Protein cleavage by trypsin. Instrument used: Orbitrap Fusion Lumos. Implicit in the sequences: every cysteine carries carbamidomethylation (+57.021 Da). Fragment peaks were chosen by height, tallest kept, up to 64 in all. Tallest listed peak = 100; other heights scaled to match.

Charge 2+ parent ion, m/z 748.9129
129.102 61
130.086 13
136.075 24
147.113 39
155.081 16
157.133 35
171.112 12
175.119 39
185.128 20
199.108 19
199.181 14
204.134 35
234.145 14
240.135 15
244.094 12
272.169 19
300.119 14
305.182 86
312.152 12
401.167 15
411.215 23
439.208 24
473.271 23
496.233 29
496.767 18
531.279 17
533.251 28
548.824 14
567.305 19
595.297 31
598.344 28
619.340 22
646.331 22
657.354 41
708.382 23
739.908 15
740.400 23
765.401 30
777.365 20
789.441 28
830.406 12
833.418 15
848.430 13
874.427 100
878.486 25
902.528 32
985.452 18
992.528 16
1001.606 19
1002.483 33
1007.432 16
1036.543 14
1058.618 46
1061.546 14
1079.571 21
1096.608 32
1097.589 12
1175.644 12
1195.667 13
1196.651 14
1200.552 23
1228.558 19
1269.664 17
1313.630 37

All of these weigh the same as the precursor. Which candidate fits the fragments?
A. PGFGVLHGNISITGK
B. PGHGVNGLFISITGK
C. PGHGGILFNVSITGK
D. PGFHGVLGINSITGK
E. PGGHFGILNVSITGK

D, namely PGFHGVLGINSITGK.

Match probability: 99%
Fragment assignments: y3 305.182 | y1-H2O 129.102 | y11 1058.618 | y1 147.113 | y2 204.134 | y9 902.528 | b6 595.297 | b8 765.401 | b5 496.233 | y12++ 598.344 | y8 789.441 | b9 878.486 | b4 439.208 | p-NH3++ 740.400 | b7 708.382 | a4 411.215 | y6 619.340 | b11 1079.571 | a6 567.305 | y10 1001.606 | b10++ 496.767 | b11-H2O++ 531.279 | b10 992.528 | b2 155.081 | p-H2O++ 739.908 | b11-H2O 1061.546 | y1-NH3 130.086 | y12 1195.667 | int(LG) 171.112